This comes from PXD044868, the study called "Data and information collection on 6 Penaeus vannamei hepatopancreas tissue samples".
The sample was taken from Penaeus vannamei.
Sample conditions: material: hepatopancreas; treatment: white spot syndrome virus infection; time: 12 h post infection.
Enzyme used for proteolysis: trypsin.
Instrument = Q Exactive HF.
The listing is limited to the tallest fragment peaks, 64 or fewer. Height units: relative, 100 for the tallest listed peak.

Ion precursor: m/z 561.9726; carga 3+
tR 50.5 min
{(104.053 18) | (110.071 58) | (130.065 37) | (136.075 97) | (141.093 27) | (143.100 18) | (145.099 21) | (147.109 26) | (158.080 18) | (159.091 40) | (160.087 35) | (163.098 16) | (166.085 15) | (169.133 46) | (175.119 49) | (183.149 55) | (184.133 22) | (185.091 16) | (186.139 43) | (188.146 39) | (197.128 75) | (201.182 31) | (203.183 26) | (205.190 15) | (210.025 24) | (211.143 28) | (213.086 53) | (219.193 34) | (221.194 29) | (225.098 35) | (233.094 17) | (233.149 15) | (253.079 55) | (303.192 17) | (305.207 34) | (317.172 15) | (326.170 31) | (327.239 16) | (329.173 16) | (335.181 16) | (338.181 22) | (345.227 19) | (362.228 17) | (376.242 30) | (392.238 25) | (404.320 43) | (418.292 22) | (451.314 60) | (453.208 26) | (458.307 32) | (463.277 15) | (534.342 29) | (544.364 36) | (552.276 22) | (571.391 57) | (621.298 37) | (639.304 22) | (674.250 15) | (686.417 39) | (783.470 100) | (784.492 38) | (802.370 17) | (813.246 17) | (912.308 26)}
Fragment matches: 175.12 = y1 +R, 345.23 = y3 +IG, 458.31 = y4 +L, 571.39 = y5 +I, 686.42 = y6 +D, 783.47 = y7 +P, 392.24 = y7^2+, 225.10 = b2 +SH, 338.18 = b3 +L, 453.21 = b4 +D, 552.28 = b5 +V, 639.30 = b6 +S, 802.37 = b7 +Y, 621.30 = b6-H2O, 326.17 = internal PDI, 110.07 = H immonium, 136.08 = Y immonium
Assignment: SHLDVSYVPDILIGR
Assignment confidence: 99%
Modified residues: none
Intensity explained: 34%
Protein's organism: Penaeus vannamei